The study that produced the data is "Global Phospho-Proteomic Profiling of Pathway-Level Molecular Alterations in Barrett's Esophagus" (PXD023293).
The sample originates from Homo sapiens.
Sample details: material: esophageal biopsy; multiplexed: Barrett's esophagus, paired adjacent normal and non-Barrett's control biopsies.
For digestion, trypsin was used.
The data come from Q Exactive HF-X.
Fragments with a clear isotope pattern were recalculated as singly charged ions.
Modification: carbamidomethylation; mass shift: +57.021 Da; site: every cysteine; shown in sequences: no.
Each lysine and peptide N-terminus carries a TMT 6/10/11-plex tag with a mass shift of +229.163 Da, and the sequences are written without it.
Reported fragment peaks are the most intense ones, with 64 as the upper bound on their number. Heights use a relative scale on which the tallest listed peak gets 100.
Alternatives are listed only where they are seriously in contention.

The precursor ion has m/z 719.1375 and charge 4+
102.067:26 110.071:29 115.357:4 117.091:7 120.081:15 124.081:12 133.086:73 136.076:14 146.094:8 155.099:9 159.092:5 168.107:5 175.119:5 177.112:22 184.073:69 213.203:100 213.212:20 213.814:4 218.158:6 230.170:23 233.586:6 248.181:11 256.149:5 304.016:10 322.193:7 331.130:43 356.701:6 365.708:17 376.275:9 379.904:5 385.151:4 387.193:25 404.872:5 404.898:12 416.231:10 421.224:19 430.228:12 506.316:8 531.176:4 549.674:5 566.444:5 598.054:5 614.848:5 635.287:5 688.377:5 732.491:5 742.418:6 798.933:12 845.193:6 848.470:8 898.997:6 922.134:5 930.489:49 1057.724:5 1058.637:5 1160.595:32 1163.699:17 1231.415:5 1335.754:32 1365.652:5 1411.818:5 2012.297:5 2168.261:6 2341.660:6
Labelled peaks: 376.275 [y(1) +K], 1163.699 [y(6)], 1335.754 [y(8) +GD], 798.933 [y(10)^2 +NF], 848.470 [y(11)^2 +V], 898.997 [y(12)^2 +T], 506.316 [b(2) +LY], 322.193 [b(3)^2 +H], 365.708 [b(4)^2 +S], 430.228 [b(5)^2 +E], 930.489 [b(6) +A], 356.701 [b(4)-18^2], 421.224 [b(5)-18^2], 1160.595 [b(8)-18], 110.071 [immonium H], 120.081 [immonium F], 136.076 [immonium Y], 230.170 [intact tag]
Call: LYHSEAFTVNFGDTEEAKK
Confidence: high, 99%
Other possibilities: none
Mods: only the fixed ones
Cleavages seen: 11 of 18
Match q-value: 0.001
Source protein: Alpha-1-antitrypsin (SERPINA1, P01009)
Organism: Homo sapiens
Observed mass: 2872.521 Da